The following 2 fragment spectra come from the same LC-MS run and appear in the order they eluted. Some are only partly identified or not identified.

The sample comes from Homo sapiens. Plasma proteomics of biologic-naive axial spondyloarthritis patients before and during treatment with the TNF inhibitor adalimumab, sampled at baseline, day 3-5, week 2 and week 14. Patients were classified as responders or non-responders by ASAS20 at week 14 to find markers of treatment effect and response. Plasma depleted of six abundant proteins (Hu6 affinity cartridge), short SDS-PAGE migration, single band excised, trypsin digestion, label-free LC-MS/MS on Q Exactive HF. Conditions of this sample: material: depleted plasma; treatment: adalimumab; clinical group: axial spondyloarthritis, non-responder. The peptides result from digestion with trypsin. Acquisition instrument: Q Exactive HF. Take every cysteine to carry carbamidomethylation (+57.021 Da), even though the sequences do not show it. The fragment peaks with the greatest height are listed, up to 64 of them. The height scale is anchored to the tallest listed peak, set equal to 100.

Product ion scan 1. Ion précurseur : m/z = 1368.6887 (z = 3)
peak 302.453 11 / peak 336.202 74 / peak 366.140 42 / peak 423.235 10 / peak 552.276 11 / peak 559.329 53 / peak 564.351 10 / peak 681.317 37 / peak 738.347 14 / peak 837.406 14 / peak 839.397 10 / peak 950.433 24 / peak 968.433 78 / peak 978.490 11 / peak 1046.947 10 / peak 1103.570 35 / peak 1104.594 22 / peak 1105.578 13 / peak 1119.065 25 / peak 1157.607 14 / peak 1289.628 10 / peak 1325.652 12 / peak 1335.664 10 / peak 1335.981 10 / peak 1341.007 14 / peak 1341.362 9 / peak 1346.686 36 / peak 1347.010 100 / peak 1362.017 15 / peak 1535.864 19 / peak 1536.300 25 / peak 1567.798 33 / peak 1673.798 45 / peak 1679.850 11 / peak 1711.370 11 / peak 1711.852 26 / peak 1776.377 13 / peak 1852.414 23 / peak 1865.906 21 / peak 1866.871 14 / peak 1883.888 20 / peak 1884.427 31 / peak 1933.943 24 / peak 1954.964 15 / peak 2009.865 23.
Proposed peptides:
1. VHVSEEGTEPEAM[Oxidation]LQ[Deamidated]VLGPKPALPAGTEDTAKEDAANRK with an M+1 precursor - about even
2. VHVSEEGTEPEAM[Oxidation]LQVLGPKPALPAGTEDTAKEDAANRK with an M+2 precursor - about even
Explained peaks, taking the likeliest candidate:
b3	336.202
b4	423.235
b5	552.276
y5	559.329
b6	681.317
b7	738.347
y16(2+)	837.406
b8	839.397
b9	968.433
y10	1103.570
y22(2+)	1119.065
y37(3+)	1289.628
parent-CH4SO(3+)	1347.010
y16	1673.798
y33-CH4SO(2+)	1679.850
y33(2+)	1711.852
y34(2+)	1776.377
y36-CH4SO(2+)	1852.414
b17	1866.871
y36(2+)	1884.427
y37(2+)	1933.943
y19	1954.964

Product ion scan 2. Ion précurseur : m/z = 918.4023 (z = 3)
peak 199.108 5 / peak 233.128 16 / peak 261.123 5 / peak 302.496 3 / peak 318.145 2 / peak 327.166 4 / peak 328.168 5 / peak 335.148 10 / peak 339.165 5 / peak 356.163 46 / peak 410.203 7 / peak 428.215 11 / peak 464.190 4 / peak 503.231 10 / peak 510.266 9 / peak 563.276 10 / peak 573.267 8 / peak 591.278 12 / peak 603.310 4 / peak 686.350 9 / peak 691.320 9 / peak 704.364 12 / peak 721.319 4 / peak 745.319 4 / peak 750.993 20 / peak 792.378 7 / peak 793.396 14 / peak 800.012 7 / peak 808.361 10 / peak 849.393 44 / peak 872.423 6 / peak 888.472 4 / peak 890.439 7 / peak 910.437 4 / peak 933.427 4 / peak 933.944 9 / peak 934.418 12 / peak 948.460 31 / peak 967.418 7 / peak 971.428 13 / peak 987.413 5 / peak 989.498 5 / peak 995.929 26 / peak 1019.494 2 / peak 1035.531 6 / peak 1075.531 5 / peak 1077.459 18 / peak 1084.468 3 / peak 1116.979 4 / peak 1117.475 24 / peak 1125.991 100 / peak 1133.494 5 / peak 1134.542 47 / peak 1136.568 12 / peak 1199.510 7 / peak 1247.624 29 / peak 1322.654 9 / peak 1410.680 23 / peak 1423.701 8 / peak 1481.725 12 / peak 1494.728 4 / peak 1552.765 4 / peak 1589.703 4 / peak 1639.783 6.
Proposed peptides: no confident match